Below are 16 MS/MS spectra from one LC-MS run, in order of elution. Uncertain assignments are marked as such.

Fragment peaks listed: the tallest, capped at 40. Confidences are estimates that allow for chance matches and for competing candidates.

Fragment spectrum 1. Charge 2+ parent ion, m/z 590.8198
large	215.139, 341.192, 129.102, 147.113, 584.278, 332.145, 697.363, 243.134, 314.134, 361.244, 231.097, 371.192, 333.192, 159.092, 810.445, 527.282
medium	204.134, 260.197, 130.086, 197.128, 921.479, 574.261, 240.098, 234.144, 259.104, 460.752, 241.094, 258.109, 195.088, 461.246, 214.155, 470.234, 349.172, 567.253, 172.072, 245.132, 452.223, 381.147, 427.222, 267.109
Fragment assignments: y1 +K = 147.113 | y2 +G = 204.134 | y3 +H = 341.192 | y4 +E = 470.234 | y5 +N = 584.278 | y6 +I = 697.363 | y7 +L = 810.445 | b2 +LE = 243.134 | b3 +Q = 371.192 | y1-H2O = 129.102 | y1-NH3 = 130.086 | y4-H2O = 452.223 | y5-NH3 = 567.253 | y8-NH3 = 921.479 | y8-H2O²⁺ = 460.752 | y8-NH3²⁺ = 461.246 | a2 = 215.139 | internal HG = 195.088 | internal EQ-H2O = 240.098 | internal EQ = 258.109 | internal EH = 267.109
Candidate sequences: {"LEQLINEHGK": "99%"}
Molecular formula: C51H85N15O17; Precursor mass error: +0.2 ppm; Share of listed intensity explained: 60%; Taxon: Treponema denticola; Order taken from the database: L1-E2

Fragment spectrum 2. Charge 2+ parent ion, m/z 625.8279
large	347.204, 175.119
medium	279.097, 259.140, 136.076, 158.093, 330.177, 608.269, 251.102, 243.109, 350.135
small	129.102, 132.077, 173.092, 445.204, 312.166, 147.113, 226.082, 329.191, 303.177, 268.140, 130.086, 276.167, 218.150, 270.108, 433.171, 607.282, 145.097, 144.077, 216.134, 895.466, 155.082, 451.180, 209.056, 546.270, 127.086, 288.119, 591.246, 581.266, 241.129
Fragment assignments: y1 +K = 147.113 | y7 = 895.466 | b2 +NQ = 243.109 | y1-H2O = 129.102 | y1-NH3 = 130.086 | y5-H2O²⁺ = 276.167 | b2-NH3 = 226.082 | imm(Y) = 136.076
Candidate sequences: {"NQIYYTHALK": "90%"}
Molecular formula: C58H87N15O16; Precursor mass error: -3.4 ppm; Share of listed intensity explained: 14%; Taxon: Treponema denticola; Order taken from the database: N1-Q2, Y4-L9

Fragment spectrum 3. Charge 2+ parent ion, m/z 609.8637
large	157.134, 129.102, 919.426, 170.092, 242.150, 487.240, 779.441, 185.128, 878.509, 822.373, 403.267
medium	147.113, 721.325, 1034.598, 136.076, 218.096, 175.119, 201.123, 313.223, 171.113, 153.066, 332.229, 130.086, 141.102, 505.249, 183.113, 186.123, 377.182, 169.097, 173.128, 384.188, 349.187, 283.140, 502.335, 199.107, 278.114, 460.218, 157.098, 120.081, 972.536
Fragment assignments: y1 +K = 147.113 | y3 +GK = 332.229 | y4 +A = 403.267 | y5 +V = 502.335 | y8 +GGY = 779.441 | y9 +V = 878.509 | y11 +GV = 1034.598 | b2 +AI = 185.128 | b3 +G = 242.150 | y1-H2O = 129.102 | y1-NH3 = 130.086 | a2 = 157.134 | internal GGY = 278.114 | internal VGGY = 377.182 | imm(Y) = 136.076
Candidate sequences: {"AIGVVGGYVAGKK": "99%"}
Molecular formula: C56H95N15O15; Precursor mass error: -0.3 ppm; Share of listed intensity explained: 49%; Taxon: Treponema denticola; Order taken from the database: A1-I2, G6-Y8, G11-K12

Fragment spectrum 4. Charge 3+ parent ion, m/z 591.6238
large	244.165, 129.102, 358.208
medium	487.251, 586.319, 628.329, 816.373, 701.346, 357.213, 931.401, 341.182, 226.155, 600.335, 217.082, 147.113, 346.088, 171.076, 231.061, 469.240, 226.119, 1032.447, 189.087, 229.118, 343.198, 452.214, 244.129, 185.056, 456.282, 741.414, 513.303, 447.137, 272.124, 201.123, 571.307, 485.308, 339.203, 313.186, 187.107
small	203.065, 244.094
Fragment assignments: y1 +K = 147.113 | y2 +P = 244.165 | y3 +N = 358.208 | y4 +E = 487.251 | y4²⁺ = 244.129 | y5 +V = 586.319 | y6 +D = 701.346 | y7 +D = 816.373 | y8 +D = 931.401 | y9 +T = 1032.447 | b2 +ID = 229.118 | b3 +K = 357.213 | b4 +V = 456.282 | b5 +D = 571.307 | b6 +G = 628.329 | b7 +I = 741.414 | y1-H2O = 129.102 | y2-H2O = 226.155 | y3-NH3 = 341.182 | y4-H2O = 469.240 | b3-H2O = 339.203 | a2 = 201.123 | a6 = 600.335 | internal TD-CO = 189.087 | internal DD-CO = 203.065 | internal TD = 217.082 | internal DD = 231.061 | internal EN = 244.094 | internal VDG = 272.124 | internal DKV = 343.198 | internal DDD = 346.088 | internal TDDD = 447.137
Candidate sequences: {"IDKVDGITDDDVENPK": "99%"}
Molecular formula: C74H121N19O31; Precursor mass error: +1.1 ppm; Share of listed intensity explained: 88%; Taxon: Treponema denticola; Order taken from the database: I1-D2

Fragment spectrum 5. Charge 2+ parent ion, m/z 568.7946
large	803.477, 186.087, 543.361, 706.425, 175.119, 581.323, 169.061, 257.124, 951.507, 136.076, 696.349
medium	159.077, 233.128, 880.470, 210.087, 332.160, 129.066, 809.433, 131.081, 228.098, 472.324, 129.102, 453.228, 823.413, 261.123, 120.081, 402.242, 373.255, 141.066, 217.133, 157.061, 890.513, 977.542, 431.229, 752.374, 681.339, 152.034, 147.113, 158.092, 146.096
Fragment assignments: y1 +K = 147.113 | y4 +MFR = 581.323 | y5 +D = 696.349 | y6 +L = 809.433 | y7 +A = 880.470 | y8 +A = 951.507 | b2 +GQ = 186.087 | b3 +A = 257.124 | y1-H2O = 129.102 | b2-NH3 = 169.061 | a2 = 158.092 | imm(F) = 120.081
Candidate sequences: {"GQAALDMFRK": "90%"}
Molecular formula: C49H81N15O14S; Precursor mass error: -5.4 ppm; Share of listed intensity explained: 33%; Taxon: Treponema denticola; Order taken from the database: G1-Q2, M7-R9
Further peaks fit a co-eluting peptide: ASSSPYAVVVR (2+, m/z 568.31): b2 = 159.077 | y1 = 175.119 | y3 = 373.255 | y4 = 472.324 | y5 = 543.361 | y6 = 706.425 | y7 = 803.477 | y8 = 890.513 | y9 = 977.542

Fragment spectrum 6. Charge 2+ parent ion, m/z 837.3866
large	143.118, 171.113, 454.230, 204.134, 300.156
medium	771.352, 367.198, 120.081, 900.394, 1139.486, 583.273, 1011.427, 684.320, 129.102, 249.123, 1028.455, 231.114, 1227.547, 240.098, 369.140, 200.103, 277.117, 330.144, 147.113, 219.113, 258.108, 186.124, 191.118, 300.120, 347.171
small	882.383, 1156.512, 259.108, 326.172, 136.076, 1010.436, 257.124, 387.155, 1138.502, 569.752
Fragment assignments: y1 +K = 147.113 | y2 +G = 204.134 | y3 +Y = 367.198 | y4 +S = 454.230 | y5 +E = 583.273 | y6 +T = 684.320 | y7 +S = 771.352 | y8 +E = 900.394 | y9 +Q = 1028.455 | y10 +Q = 1156.512 | y11 +A = 1227.547 | b2 +GL = 171.113 | b3 +E = 300.156 | y1-H2O = 129.102 | y2-H2O = 186.124 | y8-H2O = 882.383 | y9-H2O = 1010.436 | y9-NH3 = 1011.427 | y10-H2O = 1138.502 | y10-NH3 = 1139.486 | y10-H2O²⁺ = 569.752 | a2 = 143.118 | internal FA-CO = 191.118 | internal AQ = 200.103 | internal FA = 219.113 | internal QE-H2O = 240.098 | internal EF-CO = 249.123 | internal QQ = 257.124 | internal QE = 258.108 | internal EF-H2O = 259.108 | internal EF = 277.117 | internal FAQ = 347.171 | imm(F) = 120.081 | imm(Y) = 136.076
Candidate sequences: {"GLEFAQQESTESYGK": "99%"}
Molecular formula: C72H108N18O28; Precursor mass error: +0.4 ppm; Share of listed intensity explained: 92%; Taxon: Treponema denticola; Order taken from the database: G1-L2

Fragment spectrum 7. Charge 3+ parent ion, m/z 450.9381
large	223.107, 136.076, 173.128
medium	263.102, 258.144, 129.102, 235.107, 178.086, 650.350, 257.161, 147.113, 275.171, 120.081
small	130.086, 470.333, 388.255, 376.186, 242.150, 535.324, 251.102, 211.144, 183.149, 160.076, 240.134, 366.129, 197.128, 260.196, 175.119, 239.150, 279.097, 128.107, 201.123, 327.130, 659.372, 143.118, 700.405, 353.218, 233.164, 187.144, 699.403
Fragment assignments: y1 +K = 147.113 | y6 = 659.372 | y1-H2O = 129.102 | y1-NH3 = 130.086 | b2-H2O = 197.128 | a2 = 187.144
Candidate sequences: {"ITIPPVAPETGKK": "60%"}
Further peaks fit a co-eluting peptide: SYDFLQK (2+, m/z 450.73): b2 = 251.102 | y2 = 275.171 | b3 = 366.129 | y3 = 388.255 | y4 = 535.324 | y5 = 650.350

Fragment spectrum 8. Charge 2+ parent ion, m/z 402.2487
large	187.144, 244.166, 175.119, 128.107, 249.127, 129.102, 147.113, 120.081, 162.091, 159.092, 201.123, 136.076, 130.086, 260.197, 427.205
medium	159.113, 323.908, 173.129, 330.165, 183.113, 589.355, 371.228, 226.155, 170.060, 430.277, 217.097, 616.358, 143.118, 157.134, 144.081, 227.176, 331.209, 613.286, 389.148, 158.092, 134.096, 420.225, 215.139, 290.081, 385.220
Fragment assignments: y1 +K = 147.113 | y2 +L = 260.197 | y5 +SIE = 589.355 | b2 +TL = 215.139 | y1-H2O = 129.102 | y1-NH3 = 130.086 | y3-H2O = 371.228 | a2 = 187.144 | internal SIE = 330.165
Candidate sequences: {"TLSIELK": "90%"}
Molecular formula: C36H66N8O12; Precursor mass error: +3.5 ppm; Share of listed intensity explained: 29%; Taxon: Treponema denticola; Order taken from the database: T1-L2, S3-E5

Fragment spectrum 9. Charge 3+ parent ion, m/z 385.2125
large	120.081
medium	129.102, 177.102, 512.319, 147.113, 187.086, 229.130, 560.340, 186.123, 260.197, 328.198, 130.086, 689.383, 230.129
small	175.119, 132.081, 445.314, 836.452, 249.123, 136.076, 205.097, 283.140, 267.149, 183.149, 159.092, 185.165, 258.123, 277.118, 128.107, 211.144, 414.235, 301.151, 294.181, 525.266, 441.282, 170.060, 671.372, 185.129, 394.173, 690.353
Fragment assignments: y1 +K = 147.113 | y2 +L = 260.197 | y4 +GK = 445.314 | y5 +D = 560.340 | y6 +E = 689.383 | y7 +F = 836.452 | y1-H2O = 129.102 | y1-NH3 = 130.086 | y6-H2O = 671.372 | internal GF-CO = 177.102 | internal GK = 186.123 | internal GF = 205.097 | internal FE-CO = 249.123 | internal FE = 277.118 | internal DGK = 301.151 | internal DGKL = 414.235 | imm(F) = 120.081
Candidate sequences: {"IGFFEDGKLK": "99%"}
Molecular formula: C55H84N12O15; Precursor mass error: -1.9 ppm; Share of listed intensity explained: 64%; Taxon: Treponema denticola; Order taken from the database: I1-F3, G7-K8

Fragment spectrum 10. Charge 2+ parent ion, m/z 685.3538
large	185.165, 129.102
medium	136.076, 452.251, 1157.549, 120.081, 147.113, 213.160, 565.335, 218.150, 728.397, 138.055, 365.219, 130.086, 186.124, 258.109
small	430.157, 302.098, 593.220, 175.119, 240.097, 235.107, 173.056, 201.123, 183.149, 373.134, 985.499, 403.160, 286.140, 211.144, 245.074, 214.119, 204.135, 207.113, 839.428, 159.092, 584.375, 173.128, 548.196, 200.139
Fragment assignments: y1 +K = 147.113 | y2 +A = 218.150 | y3 +F = 365.219 | y4 +S = 452.251 | y5 +L = 565.335 | y6 +Y = 728.397 | y8 +EQ = 985.499 | y10 +GD = 1157.549 | b2 +VI = 213.160 | y1-H2O = 129.102 | y1-NH3 = 130.086 | y2-H2O = 200.139 | y2-NH3 = 201.123 | y7-NH3 = 839.428 | a2 = 185.165 | internal GD = 173.056 | internal SF-CO = 207.113 | internal SF = 235.107 | internal EQ-H2O = 240.097 | internal EQ = 258.109 | internal IGD = 286.140 | internal GDE = 302.098 | internal DEQ = 373.134 | internal GDEQ = 430.157 | imm(F) = 120.081 | imm(Y) = 136.076
Candidate sequences: {"VIGDEQYLSFAK": "99%"}
Molecular formula: C63H96N14O20; Precursor mass error: +0.4 ppm; Share of listed intensity explained: 83%; Taxon: Treponema denticola; Order taken from the database: V1-I2, G3-D4, E5-Q6

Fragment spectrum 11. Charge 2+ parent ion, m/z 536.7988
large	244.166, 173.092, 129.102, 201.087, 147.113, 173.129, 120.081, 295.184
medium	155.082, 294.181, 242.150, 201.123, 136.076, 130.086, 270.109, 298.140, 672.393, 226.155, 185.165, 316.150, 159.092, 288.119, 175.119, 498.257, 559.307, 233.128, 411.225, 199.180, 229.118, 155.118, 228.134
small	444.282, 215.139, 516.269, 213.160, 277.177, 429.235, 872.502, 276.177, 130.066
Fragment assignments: y1 +K = 147.113 | y2 +P = 244.166 | y4 +SI = 444.282 | y5 +D = 559.307 | y6 +L = 672.393 | y8 +SI = 872.502 | b2 +AE = 201.087 | b3 +S = 288.119 | y1-H2O = 129.102 | y1-NH3 = 130.086 | y2-H2O = 226.155 | b3-H2O = 270.109 | a2 = 173.092 | internal SI-CO = 173.129 | internal SI = 201.123 | internal LD = 229.118 | internal LDS-H2O = 298.140 | internal LDS = 316.150 | internal SILD = 429.235
Candidate sequences: {"AESILDSIPK": "99%"}
Molecular formula: C47H81N11O17; Precursor mass error: +1.7 ppm; Share of listed intensity explained: 65%; Taxon: Treponema denticola; Order taken from the database: A1-E2, S7-I8

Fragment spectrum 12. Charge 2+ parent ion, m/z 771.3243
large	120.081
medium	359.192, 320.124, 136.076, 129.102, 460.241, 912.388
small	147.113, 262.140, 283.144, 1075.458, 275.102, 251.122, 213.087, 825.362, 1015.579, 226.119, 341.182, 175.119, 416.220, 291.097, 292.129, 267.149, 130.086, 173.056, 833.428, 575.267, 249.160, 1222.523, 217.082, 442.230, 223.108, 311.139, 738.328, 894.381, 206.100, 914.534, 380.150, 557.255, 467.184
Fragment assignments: y1 +K = 147.113 | y2 +D = 262.140 | y3 +P = 359.192 | y4 +T = 460.241 | y5 +D = 575.267 | y6 +Y = 738.328 | y7 +S = 825.362 | y8 +S = 912.388 | y9 +Y = 1075.458 | y10 +F = 1222.523 | b2 +DG = 173.056 | b3 +F = 320.124 | y1-H2O = 129.102 | y1-NH3 = 130.086 | y3-H2O = 341.182 | y4-H2O = 442.230 | y5-H2O = 557.255 | y8-H2O = 894.381 | a3 = 292.129 | internal PD = 213.087 | internal DT = 217.082 | internal FY-CO = 283.144 | internal FY = 311.139 | imm(F) = 120.081 | imm(Y) = 136.076
Candidate sequences: {"DGFFYSSYDTPDK": "99%"}
Molecular formula: C71H92N14O25; Precursor mass error: -1.1 ppm; Share of listed intensity explained: 85%; Taxon: Treponema denticola; Order taken from the database: D1-G2

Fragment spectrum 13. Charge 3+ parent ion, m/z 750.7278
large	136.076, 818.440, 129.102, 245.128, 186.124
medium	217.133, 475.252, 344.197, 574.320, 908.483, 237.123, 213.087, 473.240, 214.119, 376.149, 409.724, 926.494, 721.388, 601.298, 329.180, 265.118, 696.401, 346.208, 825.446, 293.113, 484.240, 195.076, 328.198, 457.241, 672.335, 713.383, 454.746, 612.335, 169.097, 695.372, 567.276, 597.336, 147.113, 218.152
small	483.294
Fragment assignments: y1 +K = 147.113 | y2 +A = 218.152 | y3 +Q = 346.208 | y4 +E = 475.252 | y5 +V = 574.320 | y6 +F = 721.388 | y7 +P = 818.440 | y7²⁺ = 409.724 | b2 +NV = 214.119 | b6 = 597.336 | b7 +V = 696.401 | b8 +E = 825.446 | b9 +T = 926.494 | y1-H2O = 129.102 | y3-H2O = 328.198 | y3-NH3 = 329.180 | y4-H2O = 457.241 | b9-H2O = 908.483 | b9-H2O²⁺ = 454.746 | a2 = 186.124 | internal PA = 169.097 | internal PF-CO = 217.133 | internal TY-CO = 237.123 | internal PF = 245.128 | internal TY = 265.118 | internal YE = 293.113 | internal PFV = 344.197 | internal PFVE = 473.240 | internal PASVE = 484.240 | internal PFVEQ = 601.298 | internal PFVEQA = 672.335 | imm(Y) = 136.076
Candidate sequences: {"NVKPASVETYETLPFVEQAK": "99%"}
Molecular formula: C102H160N24O33; Precursor mass error: +1.6 ppm; Share of listed intensity explained: 88%; Taxon: Treponema denticola; Order taken from the database: N1-V2, K3-S6, Y10-L13

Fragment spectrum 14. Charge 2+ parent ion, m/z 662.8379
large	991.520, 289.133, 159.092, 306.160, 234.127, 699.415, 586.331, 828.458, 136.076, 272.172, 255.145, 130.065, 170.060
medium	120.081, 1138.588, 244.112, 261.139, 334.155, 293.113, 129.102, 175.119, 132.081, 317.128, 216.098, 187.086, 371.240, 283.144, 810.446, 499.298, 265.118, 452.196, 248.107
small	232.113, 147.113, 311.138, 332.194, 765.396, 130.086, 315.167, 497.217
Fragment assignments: y1 +R = 175.119 | y2 +P = 272.172 | y3 +V = 371.240 | y4 +Q = 499.298 | y5 +S = 586.331 | y6 +I = 699.415 | y7 +E = 828.458 | y8 +Y = 991.520 | y9 +F = 1138.588 | b2 +WF = 334.155 | b3 +Y = 497.217 | y2-NH3 = 255.145 | y7-H2O = 810.446 | a2 = 306.160 | internal SQ = 216.098 | internal YE-CO = 265.118 | internal FY-CO = 283.144 | internal YE = 293.113 | internal FY = 311.138 | internal SQV = 315.167 | imm(F) = 120.081 | imm(Y) = 136.076 | imm(W) = 159.092
Candidate sequences: {"WFYEISQVPR": "99%"}
Molecular formula: C64H89N15O16; Precursor mass error: +0.1 ppm; Share of listed intensity explained: 65%; Taxon: Treponema denticola; Order taken from the database: none

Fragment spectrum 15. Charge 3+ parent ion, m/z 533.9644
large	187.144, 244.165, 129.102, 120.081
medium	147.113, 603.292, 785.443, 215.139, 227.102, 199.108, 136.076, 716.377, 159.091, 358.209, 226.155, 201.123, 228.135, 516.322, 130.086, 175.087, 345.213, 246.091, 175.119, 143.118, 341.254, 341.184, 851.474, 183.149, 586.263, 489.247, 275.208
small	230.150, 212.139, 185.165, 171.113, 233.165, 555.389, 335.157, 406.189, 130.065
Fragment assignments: y1 +K = 147.113 | y2 +P = 244.165 | y3 +N = 358.209 | y4 +M = 489.247 | y5 +N = 603.292 | y6 +I = 716.377 | b3 +KLV = 341.254 | b5 +TL = 555.389 | b7 +DD = 785.443 | y1-H2O = 129.102 | y1-NH3 = 130.086 | y2-H2O = 226.155 | y3-NH3 = 341.184 | y5-NH3 = 586.263
Candidate sequences: {"KLVTLDDVINMNPK": "99%"}
Molecular formula: C70H122N18O22S; Precursor mass error: +0.7 ppm; Share of listed intensity explained: 42%; Taxon: Treponema denticola; Order taken from the database: K1-V3, T4-L5

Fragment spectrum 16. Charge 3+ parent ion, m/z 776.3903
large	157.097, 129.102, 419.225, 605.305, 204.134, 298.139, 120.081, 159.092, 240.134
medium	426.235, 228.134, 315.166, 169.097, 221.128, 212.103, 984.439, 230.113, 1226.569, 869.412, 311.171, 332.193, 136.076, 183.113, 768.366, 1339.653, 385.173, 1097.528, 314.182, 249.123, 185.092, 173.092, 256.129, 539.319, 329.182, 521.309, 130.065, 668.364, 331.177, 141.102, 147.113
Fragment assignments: y1 +K = 147.113 | y2 +G = 204.134 | y3 +Q = 332.193 | y4 +S = 419.225 | y5 +W = 605.305 | y6 +Y = 768.366 | y7 +T = 869.412 | y8 +D = 984.439 | y9 +I = 1097.528 | y10 +E = 1226.569 | y11 +I = 1339.653 | b2 +VG = 157.097 | b3 +A = 228.134 | b4 +T = 329.182 | y3-H2O = 314.182 | y3-NH3 = 315.166 | b4-H2O = 311.171 | a2 = 129.102 | internal PA-CO = 141.102 | internal PA = 169.097 | internal AT = 173.092 | internal SP = 185.092 | internal GAT-H2O = 212.103 | internal TF-CO = 221.128 | internal GAT = 230.113 | internal TF = 249.123 | internal SPA = 256.129 | internal PAE = 298.139 | internal SPAE = 385.173 | internal PAEK = 426.235 | internal PAEKI = 539.319 | internal PAEKIE = 668.364 | imm(F) = 120.081 | imm(Y) = 136.076 | imm(W) = 159.092
Candidate sequences: {"VGATFSPAEKIEIDTYWSQGK": "99%"}
Molecular formula: C106H159N25O34; Precursor mass error: +0.4 ppm; Share of listed intensity explained: 92%; Taxon: Treponema denticola; Order taken from the database: V1-G2, F5-K10

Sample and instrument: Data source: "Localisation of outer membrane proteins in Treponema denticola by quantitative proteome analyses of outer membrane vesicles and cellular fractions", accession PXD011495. Sample origin: Treponema denticola ATCC 35405. The peptides come from proteins digested with trypsin. Spectra were acquired on Q Exactive.